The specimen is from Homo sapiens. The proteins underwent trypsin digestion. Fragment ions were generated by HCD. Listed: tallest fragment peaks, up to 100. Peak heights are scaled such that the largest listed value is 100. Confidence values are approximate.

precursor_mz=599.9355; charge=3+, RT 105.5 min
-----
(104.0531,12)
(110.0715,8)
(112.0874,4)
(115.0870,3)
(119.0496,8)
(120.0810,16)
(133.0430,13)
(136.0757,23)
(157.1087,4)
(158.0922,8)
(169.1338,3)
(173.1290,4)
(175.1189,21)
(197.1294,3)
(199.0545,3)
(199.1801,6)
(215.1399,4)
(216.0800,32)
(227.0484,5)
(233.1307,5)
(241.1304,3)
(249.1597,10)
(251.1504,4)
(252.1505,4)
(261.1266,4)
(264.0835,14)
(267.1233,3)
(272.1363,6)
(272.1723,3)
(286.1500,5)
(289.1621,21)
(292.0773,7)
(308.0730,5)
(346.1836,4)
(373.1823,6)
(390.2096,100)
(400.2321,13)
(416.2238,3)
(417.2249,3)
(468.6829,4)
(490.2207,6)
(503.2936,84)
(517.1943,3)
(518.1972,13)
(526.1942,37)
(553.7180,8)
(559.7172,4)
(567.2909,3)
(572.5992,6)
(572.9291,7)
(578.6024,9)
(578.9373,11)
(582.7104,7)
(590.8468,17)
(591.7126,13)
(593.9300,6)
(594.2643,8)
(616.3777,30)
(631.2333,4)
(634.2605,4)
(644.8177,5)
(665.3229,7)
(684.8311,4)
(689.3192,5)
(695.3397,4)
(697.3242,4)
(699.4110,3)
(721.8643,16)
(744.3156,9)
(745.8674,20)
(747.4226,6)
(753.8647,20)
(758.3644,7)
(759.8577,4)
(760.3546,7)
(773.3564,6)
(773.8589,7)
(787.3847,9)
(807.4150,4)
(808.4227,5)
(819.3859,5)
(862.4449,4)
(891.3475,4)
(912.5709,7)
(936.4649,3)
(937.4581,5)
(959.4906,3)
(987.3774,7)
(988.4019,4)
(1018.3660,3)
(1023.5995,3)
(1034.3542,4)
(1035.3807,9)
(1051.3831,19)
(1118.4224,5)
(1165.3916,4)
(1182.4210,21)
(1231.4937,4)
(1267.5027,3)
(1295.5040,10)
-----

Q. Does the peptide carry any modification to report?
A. Yes, the peptide bears carbamidomethylation on C1 and oxidation on M2.

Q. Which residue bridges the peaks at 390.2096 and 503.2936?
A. The separation is 113.0840, consistent with leucine or isoleucine (L/I) at residue mass 113.0841.

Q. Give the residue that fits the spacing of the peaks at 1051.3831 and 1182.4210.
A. That is a gap of 131.0379, so it matches methionine (M) (residue mass 131.0405).

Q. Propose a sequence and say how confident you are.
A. C[+57.0215]M[+15.9949]LDRDEDMLITGGR
Match confidence: secure, 99%

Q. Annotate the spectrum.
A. 104.0531 imm M, 112.0874 imm R-NH3, 133.0430 a1, 157.1087 y1-H2O, 158.0922 y1-NH3, 175.1189 y1, 197.1294 internal IT-H2O, 215.1399 internal IT, 233.1307 internal M[+15.9949]L-CO, 252.1505 y5(2+), 261.1266 internal M[+15.9949]L, 272.1363 y3-NH3, 289.1621 y3, 308.0730 b2, 373.1823 y4-NH3, 390.2096 y4, 468.6829 b7(2+), 503.2936 y5, 517.1943 b8-H2O(2+), 526.1942 b8(2+), 578.6024 p-CH4SO(3+), 578.9373 p-CH4SO(3+)+i, 582.7104 b9-H2O(2+), 591.7126 b9(2+), 593.9300 p-H2O(3+), 594.2643 p-NH3(3+), 616.3777 y6, 689.3192 y12(2+), 745.8674 y13(2+), 747.4226 y7, 787.3847 y14-CH4SO(2+), 819.3859 y14(2+), 862.4449 y8, 987.3774 b8-CH4SO, 1034.3542 b8-NH3, 1051.3831 b8, 1118.4224 b9-CH4SO, 1165.3916 b9-NH3, 1182.4210 b9, 1295.5040 b10